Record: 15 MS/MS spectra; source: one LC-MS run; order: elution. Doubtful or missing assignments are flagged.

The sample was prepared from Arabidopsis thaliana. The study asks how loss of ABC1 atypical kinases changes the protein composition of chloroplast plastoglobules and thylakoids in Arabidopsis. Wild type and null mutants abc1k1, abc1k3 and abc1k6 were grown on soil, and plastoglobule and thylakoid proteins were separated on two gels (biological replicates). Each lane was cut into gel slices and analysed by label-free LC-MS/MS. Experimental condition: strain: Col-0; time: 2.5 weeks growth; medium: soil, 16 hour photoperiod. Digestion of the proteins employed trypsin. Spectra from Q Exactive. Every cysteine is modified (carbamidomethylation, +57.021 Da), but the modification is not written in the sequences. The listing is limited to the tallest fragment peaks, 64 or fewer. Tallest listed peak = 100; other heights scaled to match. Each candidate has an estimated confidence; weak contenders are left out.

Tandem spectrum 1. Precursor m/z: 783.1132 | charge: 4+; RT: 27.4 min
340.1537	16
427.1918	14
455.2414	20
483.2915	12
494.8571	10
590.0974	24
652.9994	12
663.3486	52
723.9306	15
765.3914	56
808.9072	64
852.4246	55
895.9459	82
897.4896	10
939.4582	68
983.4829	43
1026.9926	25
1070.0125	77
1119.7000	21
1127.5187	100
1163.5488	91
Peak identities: {"b3-H2O": 340.1537, "y11 2+": 663.3486, "y13 2+": 765.3914, "y14 2+": 808.9072, "y15 2+": 852.4246, "y16 2+": 895.9459, "y7-H2O": 897.4896, "y17 2+": 939.4582, "y20 2+": 1070.0125, "y21 2+": 1127.5187}
Candidate sequences:
  EVESSSSVADSSSSSSSGFPESPNKDINRR | 90%
Calculated monoisotopic mass: 3128.4130 Da

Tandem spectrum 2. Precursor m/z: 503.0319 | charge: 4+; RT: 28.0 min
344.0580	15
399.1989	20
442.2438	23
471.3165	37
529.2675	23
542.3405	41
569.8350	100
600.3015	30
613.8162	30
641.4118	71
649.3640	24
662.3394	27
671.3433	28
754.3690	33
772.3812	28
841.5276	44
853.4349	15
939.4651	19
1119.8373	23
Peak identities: {"b5": 529.2675, "y5": 542.3405, "y11 2+": 569.8350, "b6": 600.3015, "y6": 641.4118, "b7": 671.3433, "b8-H2O": 754.3690, "b8": 772.3812, "y8": 841.5276, "b9-H2O": 853.4349}
Candidate sequences:
  KDDVAAATVPAETVVAPAKR | 90%
Calculated monoisotopic mass: 2008.0953 Da

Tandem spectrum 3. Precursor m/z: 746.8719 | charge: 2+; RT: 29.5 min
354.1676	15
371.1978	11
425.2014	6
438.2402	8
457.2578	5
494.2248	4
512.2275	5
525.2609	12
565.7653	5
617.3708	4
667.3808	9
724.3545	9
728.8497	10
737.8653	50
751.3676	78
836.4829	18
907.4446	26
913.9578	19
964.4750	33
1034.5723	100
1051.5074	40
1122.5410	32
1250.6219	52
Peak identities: {"b3-NH3": 354.1676, "b4-NH3": 425.2014, "b5-NH3": 512.2275, "y5": 525.2609, "b7-H2O": 724.3545, "parent-H2O 2+": 737.8653, "y7": 751.3676, "y8": 907.4446, "y9": 964.4750, "y10": 1051.5074, "y11": 1122.5410}
Candidate sequences:
  QLEASGRPESFSGK | 90%
Calculated monoisotopic mass: 1491.7318 Da

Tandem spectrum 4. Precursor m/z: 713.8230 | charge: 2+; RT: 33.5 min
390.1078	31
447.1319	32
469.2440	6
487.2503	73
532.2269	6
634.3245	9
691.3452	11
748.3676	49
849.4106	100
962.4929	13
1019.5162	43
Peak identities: {"b4-H2O": 447.1319, "y5-H2O": 469.2440, "y5": 487.2503, "y6": 634.3245, "y7": 691.3452, "y8": 748.3676, "y9": 849.4106, "y10": 962.4929, "y11": 1019.5162}
Candidate sequences:
  EMM[+15.9949]GLTGGFPGGEK | 70%
  EM[+15.9949]MGLTGGFPGGEK | 30%
Localization is not certain.

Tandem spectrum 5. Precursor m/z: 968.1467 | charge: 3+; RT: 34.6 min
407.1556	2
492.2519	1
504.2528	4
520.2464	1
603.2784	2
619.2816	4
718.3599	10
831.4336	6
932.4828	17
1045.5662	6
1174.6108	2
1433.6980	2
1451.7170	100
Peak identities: {"b11 2+": 619.2816, "y22-H2O 2+": 1174.6108, "b13-H2O": 1433.6980, "b13": 1451.7170}
Candidate sequences:
  ELYMALEKGSDTLLDTTDAVGRFSNR | 35%
  TIICDESLRSLFPLESINM[+15.9949]FQMNK | 25%
Another sequence also explains some of the peaks.

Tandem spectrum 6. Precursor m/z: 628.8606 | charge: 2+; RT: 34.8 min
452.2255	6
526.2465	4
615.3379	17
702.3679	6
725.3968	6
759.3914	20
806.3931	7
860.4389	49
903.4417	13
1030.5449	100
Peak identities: {"y5": 615.3379, "y6": 702.3679, "y7": 759.3914, "y8": 860.4389, "y10": 1030.5449}
Candidate sequences:
  LIGLTGSPEEIK | 90%
Calculated monoisotopic mass: 1255.7024 Da

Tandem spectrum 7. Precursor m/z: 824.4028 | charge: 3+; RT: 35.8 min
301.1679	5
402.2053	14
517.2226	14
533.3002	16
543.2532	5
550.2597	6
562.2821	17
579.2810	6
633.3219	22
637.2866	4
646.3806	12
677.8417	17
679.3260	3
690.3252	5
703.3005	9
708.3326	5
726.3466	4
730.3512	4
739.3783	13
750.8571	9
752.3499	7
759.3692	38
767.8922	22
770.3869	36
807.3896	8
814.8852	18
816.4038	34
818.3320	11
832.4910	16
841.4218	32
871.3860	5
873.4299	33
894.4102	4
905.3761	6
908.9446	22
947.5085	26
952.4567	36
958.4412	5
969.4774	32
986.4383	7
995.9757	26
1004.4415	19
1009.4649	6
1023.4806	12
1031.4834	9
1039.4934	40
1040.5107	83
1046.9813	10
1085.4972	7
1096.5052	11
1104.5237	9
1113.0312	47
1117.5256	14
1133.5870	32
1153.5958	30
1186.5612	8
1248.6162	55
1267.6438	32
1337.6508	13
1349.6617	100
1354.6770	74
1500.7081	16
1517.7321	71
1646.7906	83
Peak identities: {"b5-H2O": 550.2597, "y5": 562.2821, "y6": 633.3219, "y13 2+": 677.8417, "b7-H2O": 708.3326, "b7": 726.3466, "y14-NH3 2+": 750.8571, "y14 2+": 759.3692, "y7": 770.3869, "y15-H2O 2+": 814.8852, "y8": 841.4218, "y16 2+": 873.4299, "y17 2+": 908.9446, "y18 2+": 952.4567, "y9": 969.4774, "y19 2+": 995.9757, "y10-NH3": 1023.4806, "y20 2+": 1039.4934, "y10": 1040.5107, "y21-NH3 2+": 1104.5237, "y21 2+": 1113.0312, "b10": 1117.5256, "y11": 1153.5958, "y22 2+": 1186.5612, "y12": 1267.6438, "y13-NH3": 1337.6508, "y13": 1354.6770, "y14-NH3": 1500.7081, "y14": 1517.7321, "y15": 1646.7906}
Candidate sequences:
  VFFSSSAVEYSNLAQAHATENAK | 99%
Calculated monoisotopic mass: 2470.1765 Da

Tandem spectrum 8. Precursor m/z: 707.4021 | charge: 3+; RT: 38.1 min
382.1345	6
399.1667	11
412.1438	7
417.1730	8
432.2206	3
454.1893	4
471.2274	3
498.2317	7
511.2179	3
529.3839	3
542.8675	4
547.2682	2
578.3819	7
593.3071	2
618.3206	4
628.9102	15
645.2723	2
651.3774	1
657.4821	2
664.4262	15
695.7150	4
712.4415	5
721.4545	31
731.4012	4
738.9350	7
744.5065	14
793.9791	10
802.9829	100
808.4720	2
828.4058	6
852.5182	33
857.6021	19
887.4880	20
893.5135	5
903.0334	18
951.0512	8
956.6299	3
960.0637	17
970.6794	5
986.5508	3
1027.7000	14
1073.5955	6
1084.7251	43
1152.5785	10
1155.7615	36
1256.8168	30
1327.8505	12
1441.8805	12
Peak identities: {"b4-H2O": 399.1667, "b4": 417.1730, "b5-H2O": 498.2317, "y4": 529.3839, "y10 2+": 542.8675, "y11 2+": 578.3819, "y12 2+": 628.9102, "y5": 657.4821, "y13 2+": 664.4262, "y14-H2O 2+": 712.4415, "y14 2+": 721.4545, "y6": 744.5065, "y15-H2O 2+": 793.9791, "y15 2+": 802.9829, "y16 2+": 852.5182, "y7": 857.6021, "y17 2+": 903.0334, "y18-H2O 2+": 951.0512, "y18 2+": 960.0637, "y8": 970.6794, "y9": 1027.7000, "y10": 1084.7251, "y11": 1155.7615, "y12": 1256.8168, "y13": 1327.8505, "y14": 1441.8805}
Candidate sequences:
  SNNTVYNATAGGIISKILRK | 99%
Calculated monoisotopic mass: 2119.1750 Da

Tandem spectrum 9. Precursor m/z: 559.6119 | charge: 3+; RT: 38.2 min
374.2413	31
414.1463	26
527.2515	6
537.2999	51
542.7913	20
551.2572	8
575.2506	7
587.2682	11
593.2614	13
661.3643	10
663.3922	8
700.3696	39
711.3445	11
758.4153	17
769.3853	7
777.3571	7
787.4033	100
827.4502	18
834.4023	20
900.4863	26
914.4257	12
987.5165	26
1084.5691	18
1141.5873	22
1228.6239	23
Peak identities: {"y3": 374.2413, "int LSYY": 527.2515, "y4": 537.2999, "y9 2+": 542.7913, "b6-H2O": 575.2506, "b6": 593.2614, "y5": 700.3696, "y6-H2O": 769.3853, "y6": 787.4033, "y7": 900.4863, "y8": 987.5165, "y9": 1084.5691, "y10": 1141.5873, "y11": 1228.6239}
Candidate sequences:
  AVDYSGPSLSYYINK | 99%
Calculated monoisotopic mass: 1675.8094 Da

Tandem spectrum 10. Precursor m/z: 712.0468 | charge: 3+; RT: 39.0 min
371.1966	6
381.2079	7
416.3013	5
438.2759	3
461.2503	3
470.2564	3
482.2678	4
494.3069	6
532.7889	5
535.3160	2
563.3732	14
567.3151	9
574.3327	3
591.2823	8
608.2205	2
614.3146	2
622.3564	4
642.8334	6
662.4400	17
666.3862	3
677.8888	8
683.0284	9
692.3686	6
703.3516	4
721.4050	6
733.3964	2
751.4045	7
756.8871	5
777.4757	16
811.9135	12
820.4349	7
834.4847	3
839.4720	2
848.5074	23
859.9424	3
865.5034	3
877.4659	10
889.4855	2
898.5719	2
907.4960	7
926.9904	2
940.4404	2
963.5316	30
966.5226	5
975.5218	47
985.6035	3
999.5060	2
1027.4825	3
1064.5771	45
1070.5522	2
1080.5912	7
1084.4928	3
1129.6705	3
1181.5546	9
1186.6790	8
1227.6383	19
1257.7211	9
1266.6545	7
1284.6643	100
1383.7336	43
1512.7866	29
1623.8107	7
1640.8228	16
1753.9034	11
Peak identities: {"int LQE": 371.1966, "b4": 381.2079, "y3": 416.3013, "int PVLQ": 438.2759, "y8 2+": 482.2678, "b5": 494.3069, "y9 2+": 532.7889, "y4": 563.3732, "int PVLQE": 567.3151, "y10 2+": 614.3146, "b6": 622.3564, "y11 2+": 642.8334, "y5": 662.4400, "int PVLQEV": 666.3862, "y12 2+": 692.3686, "b7-H2O": 733.3964, "b7": 751.4045, "y13 2+": 756.8871, "y6": 777.4757, "y14-H2O 2+": 811.9135, "y7": 848.5074, "y15 2+": 877.4659, "b9-H2O": 889.4855, "b9": 907.4960, "y16 2+": 926.9904, "y8": 963.5316, "y17-H2O 2+": 966.5226, "y17 2+": 975.5218, "y9": 1064.5771, "b10": 1070.5522, "y10": 1227.6383, "y11-H2O": 1266.6545, "y11": 1284.6643, "y12": 1383.7336, "y13": 1512.7866, "y14-NH3": 1623.8107, "y14": 1640.8228, "y15": 1753.9034}
Candidate sequences:
  SPPVLQEVGYTDADVFIKR | 99%
Calculated monoisotopic mass: 2133.1106 Da

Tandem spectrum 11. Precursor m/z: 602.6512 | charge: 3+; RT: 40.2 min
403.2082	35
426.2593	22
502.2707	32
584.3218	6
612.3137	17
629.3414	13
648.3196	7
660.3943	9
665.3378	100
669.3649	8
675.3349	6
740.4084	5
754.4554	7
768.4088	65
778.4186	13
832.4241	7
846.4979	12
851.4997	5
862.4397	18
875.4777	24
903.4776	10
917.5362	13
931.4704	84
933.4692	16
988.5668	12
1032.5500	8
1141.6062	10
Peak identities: none
Candidate sequences: no confident match

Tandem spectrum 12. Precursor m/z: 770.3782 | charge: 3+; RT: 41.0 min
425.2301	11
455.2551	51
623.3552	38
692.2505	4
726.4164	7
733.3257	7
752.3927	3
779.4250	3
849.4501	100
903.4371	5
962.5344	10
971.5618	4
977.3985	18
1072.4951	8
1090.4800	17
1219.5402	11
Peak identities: {"y8 2+": 425.2301, "y4": 455.2551, "y6": 623.3552, "b6": 733.3257, "y7": 752.3927, "y8": 849.4501, "y9": 962.5344, "b8": 977.3985, "b9": 1090.4800, "b10": 1219.5402}
Candidate sequences:
  VWFGNEEDLEQLPEPAPPNK | 90%
Calculated monoisotopic mass: 2308.1012 Da

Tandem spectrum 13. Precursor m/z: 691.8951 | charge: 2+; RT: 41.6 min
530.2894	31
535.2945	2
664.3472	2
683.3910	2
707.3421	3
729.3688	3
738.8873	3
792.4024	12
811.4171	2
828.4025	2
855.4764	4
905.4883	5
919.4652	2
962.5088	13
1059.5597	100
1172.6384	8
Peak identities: {"y10 2+": 530.2894, "y4": 535.2945, "y5": 664.3472, "parent-NH3 2+": 683.3910, "y7": 792.4024, "y8": 905.4883, "y9": 962.5088, "y10": 1059.5597, "y11": 1172.6384}
Candidate sequences:
  LPIPGLGAENVFR | 99%
Calculated monoisotopic mass: 1381.7718 Da

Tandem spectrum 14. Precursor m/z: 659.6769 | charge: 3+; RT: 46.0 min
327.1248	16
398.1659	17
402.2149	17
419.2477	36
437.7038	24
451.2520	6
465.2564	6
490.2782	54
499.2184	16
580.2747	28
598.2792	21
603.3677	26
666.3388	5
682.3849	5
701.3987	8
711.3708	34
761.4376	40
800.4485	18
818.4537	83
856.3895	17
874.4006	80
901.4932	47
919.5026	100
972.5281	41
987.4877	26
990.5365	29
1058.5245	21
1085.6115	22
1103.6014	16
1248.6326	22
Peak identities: {"y8-H2O 2+": 451.2520, "y4": 490.2782, "y5": 603.3677, "y7-H2O": 800.4485, "y7": 818.4537, "b9-H2O": 856.3895, "b9": 874.4006, "y8-H2O": 901.4932, "y8": 919.5026, "y9-H2O": 972.5281, "b10": 987.4877, "y9": 990.5365, "b11": 1058.5245, "y10-H2O": 1085.6115, "y10": 1103.6014}
Candidate sequences:
  MVTSSSSPPLATSQLPVM[+15.9949]K | 90%
Calculated monoisotopic mass: 1975.9959 Da

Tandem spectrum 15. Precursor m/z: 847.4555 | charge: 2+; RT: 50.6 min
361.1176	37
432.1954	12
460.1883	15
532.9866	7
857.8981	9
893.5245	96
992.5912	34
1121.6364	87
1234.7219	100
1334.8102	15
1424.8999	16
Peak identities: {"b3": 361.1176, "b4": 460.1883, "y7": 893.5245, "y8": 992.5912, "y9": 1121.6364, "y10": 1234.7219}
Candidate sequences:
  DMNVIEVPTFLFIR | 90%
Calculated monoisotopic mass: 1692.8909 Da